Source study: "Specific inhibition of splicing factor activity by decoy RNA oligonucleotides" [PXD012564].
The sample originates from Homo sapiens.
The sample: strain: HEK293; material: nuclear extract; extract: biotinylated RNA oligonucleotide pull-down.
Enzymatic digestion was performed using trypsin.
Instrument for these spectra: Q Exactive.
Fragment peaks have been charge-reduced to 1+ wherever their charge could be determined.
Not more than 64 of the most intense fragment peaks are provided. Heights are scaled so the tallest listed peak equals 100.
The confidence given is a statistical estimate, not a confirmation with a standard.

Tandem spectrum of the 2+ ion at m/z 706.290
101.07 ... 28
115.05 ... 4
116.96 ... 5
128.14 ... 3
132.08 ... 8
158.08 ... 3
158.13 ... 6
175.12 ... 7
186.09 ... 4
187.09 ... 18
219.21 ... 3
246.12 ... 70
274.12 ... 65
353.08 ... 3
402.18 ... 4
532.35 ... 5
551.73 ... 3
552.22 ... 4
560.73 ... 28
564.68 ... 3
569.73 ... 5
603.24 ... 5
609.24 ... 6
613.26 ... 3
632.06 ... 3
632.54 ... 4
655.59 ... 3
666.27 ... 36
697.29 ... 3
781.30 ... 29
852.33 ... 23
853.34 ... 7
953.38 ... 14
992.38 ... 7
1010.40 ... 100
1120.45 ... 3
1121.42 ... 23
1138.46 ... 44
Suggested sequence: SWQGTADGGMMDR
Chance of being right: 99%
Modified residues: none; Monoisotopic mass: 1410.5656 Da; Cleavages seen: 9 of 12; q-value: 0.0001; Protein match: Scaffold attachment factor B1 (SAFB, Q15424); Observed mass: 1410.565 Da; Order not fixed by the main ion series: S1-W2, M10-D12
Ions assigned: 101.07 imm. Q, 115.05 int GG, 175.12 y1+, 186.09 int QG, 246.12 a2+, 274.12 b2+, 402.18 b3+, 552.22 y4+, 560.73 y11-H2O++, 569.73 y11++, 609.24 y5+, 613.26 b6-H2O+, 666.27 y6+, 697.29 prec-H2O++, 781.30 y7+, 852.33 y8+, 953.38 y9+, 992.38 y10-H2O+, 1010.40 y10+, 1120.45 y11-H2O+, 1121.42 y11-NH3+, 1138.46 y11+